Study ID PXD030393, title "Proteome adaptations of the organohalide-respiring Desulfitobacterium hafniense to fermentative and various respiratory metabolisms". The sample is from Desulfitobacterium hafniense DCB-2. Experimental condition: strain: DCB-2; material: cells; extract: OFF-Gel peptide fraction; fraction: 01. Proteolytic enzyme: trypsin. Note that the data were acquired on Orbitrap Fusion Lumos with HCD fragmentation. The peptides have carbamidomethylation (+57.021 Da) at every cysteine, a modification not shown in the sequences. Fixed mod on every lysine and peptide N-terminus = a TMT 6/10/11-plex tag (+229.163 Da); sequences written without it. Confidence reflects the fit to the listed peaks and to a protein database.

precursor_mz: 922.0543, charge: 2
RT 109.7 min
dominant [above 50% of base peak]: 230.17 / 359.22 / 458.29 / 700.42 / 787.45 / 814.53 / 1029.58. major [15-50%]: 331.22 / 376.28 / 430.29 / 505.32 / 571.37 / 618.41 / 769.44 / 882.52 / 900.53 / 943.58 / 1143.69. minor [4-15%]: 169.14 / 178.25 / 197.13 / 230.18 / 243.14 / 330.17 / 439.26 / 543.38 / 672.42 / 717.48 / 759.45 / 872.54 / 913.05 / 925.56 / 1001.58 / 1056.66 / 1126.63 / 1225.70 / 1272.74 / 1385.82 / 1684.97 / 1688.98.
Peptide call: EVLESLEPVLEK [99%]
PTMs: only the fixed ones; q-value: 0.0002; Protein match: Glutamate dehydrogenase (Dhaf_4852, B8G0B1); Location: 27-38; Species: Desulfitobacterium hafniense; Stretches of unproven order: none
Assignments: 169.14 PV-CO internal, 197.13 PV internal, 230.17 intact tag, 243.14 LE internal, 330.17 LES internal, 331.22 a1+, 359.22 b1+, 376.28 y1+, 430.29 a2+, 439.26 LEPV internal, 458.29 b2+, 505.32 y2+, 543.38 a3+, 571.37 b3+, 618.41 y3+, 672.42 a4+, 700.42 b4+, 717.48 y4+, 759.45 a5+, 769.44 b5-H2O+, 787.45 b5+, 814.53 y5+, 872.54 a6+, 882.52 b6-H2O+, 900.53 b6+, 913.05 precursor-H2O++, 925.56 y6-H2O+, 943.58 y6+, 1001.58 a7+, 1029.58 b7+, 1056.66 y7+, 1126.63 b8+, 1143.69 y8+, 1225.70 b9+, 1272.74 y9+, 1385.82 y10+